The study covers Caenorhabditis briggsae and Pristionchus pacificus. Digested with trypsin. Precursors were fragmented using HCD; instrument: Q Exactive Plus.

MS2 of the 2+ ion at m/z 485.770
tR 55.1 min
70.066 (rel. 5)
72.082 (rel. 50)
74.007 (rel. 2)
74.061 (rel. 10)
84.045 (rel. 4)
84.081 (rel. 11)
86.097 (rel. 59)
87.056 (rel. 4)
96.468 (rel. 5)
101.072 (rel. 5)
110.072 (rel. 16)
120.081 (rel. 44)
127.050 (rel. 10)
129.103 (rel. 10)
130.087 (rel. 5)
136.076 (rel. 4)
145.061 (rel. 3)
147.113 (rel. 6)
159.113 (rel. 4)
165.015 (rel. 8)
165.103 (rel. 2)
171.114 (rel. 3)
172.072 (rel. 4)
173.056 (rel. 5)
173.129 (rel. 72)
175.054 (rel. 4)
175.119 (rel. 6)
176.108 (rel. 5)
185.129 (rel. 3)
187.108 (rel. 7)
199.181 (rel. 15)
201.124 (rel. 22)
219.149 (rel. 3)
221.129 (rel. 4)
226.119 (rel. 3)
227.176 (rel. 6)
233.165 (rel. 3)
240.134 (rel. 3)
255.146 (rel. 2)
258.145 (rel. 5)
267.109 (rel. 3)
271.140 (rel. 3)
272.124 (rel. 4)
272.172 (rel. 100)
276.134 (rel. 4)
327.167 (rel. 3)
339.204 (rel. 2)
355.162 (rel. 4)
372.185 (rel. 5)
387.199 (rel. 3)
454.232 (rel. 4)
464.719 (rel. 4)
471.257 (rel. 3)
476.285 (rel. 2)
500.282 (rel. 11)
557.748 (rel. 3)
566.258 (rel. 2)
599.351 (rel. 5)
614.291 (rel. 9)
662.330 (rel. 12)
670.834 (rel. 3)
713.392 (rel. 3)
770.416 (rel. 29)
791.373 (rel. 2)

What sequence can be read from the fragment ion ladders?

Precursor at m/z 485.770 and 2+, hence neutral mass 969.525 Da.

We read the y series from the C-terminus, starting from water plus a proton (19.018):
y1 175.119: +156.101 = R
y2 272.172: +97.053 = P
y3 387.199: +115.027 = D
y4 500.282: +113.083 = L/I
y5 599.351: +99.069 = V
y6 713.392: +114.041 = N
y7 770.416: +57.024 = G
What is left from the last y ion to MH+: 200.12 = tentatively L/I + S, or T + V, order unknown

Take a proton (1.007) as the start and read the b series from the N-terminus:
b2 201.124: +200.117 = tentatively L/I + S, or T + V, order unknown
b3 258.145: +57.021 = G
b4 372.185: +114.040 = N
b5 471.257: +99.072 = V

Together the steps give [gap 200.117]GNVLDPR, with each open stretch written as its mass. L = Leu or Ile.

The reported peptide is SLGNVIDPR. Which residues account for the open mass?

- SL: calculated 200.116, observed 200.117
Calculated mass 969.524 Da; observed 969.525 Da.

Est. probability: 99%
Assigned peaks:
70.066  immonium P
72.082  immonium V
86.097  immonium L/I
87.056  immonium N
171.114  LG internal
172.072  GN internal
173.129  a2
175.119  y1
201.124  b2
240.134  b3-H2O
255.146  y2-NH3
258.145  b3
271.140  GNV internal
272.172  y2
355.162  b4-NH3
372.185  b4
387.199  y3
454.232  b5-NH3
471.257  b5
500.282  y4
599.351  y5
713.392  y6
770.416  y7